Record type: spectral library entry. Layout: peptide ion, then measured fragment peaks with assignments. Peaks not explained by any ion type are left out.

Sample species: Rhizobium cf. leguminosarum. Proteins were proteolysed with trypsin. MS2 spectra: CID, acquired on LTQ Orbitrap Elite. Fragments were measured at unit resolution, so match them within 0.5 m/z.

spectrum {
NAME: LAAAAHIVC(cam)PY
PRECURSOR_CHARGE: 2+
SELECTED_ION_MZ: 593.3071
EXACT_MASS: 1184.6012
| m/z (Th) | Relative | label |
| :--- | :--- | :--- |
| 907.3 | 999 | b9 |
| 747.3 | 611 | b8 |
| 278.9 | 597 | y2 |
| 439.0 | 529 | y3 |
| 908.3 | 287 | b9 iso1 |
| 748.2 | 123 | b8 iso1 |
| 502.7 | 80 | b10²⁺ |
| 584.1 | 79 | precursor-H2O²⁺ |
| 439.9 | 61 | y3 iso1 |
| 648.2 | 47 | b7 |
| 1001.4 | 34 | y9 |
| 421.0 | 33 | y3-H2O |
| 454.1 | 32 | b9²⁺ |
| 535.2 | 31 | b6 |
| 890.3 | 23 | b9-NH3 |
| 327.0 | 23 | b4 |
| 1002.3 | 17 | y9 iso1 |
}
How sure: very high, 99%

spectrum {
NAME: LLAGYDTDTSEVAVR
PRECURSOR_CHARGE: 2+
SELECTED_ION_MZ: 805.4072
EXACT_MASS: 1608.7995
| m/z (Th) | Relative | label |
| :--- | :--- | :--- |
| 1092.5 | 999 | y10 |
| 692.3 | 806 | y13²⁺ |
| 977.4 | 584 | y9 |
| 1312.6 | 445 | y12 |
| 1093.5 | 399 | y10 iso1 |
| 1383.6 | 363 | y13 |
| 876.4 | 359 | y8 |
| 761.3 | 266 | y7 |
| 660.3 | 261 | y6 |
| 978.5 | 248 | y9 iso1 |
| 1313.6 | 235 | y12 iso1 |
| 633.3 | 218 | b6 |
| 1255.5 | 215 | y11 |
| 345.0 | 212 | y3 |
| 1384.6 | 209 | y13 iso1 |
| 849.3 | 163 | b8 |
| 444.2 | 136 | y4 |
| 877.4 | 130 | y8 iso1 |
| 573.2 | 125 | y5 |
| 518.2 | 121 | b5 |
| 1256.6 | 120 | y11 iso1 |
| 1074.4 | 113 | y10-H2O |
| 490.2 | 110 | a5 |
| 1265.5 | 109 | b12 |
| 748.8 | 103 | y14²⁺ |
| 1435.7 | 102 | b14 |
| 796.3 | 98 | precursor-H2O²⁺ |
| 661.2 | 95 | y6 iso1 |
| 734.2 | 94 | b7 |
| 762.3 | 92 | y7 iso1 |
| 1436.7 | 91 | b14 iso1 |
| 274.0 | 85 | y2 |
| 1075.4 | 84 | y10-H2O iso1 |
}
How sure: very high, 99%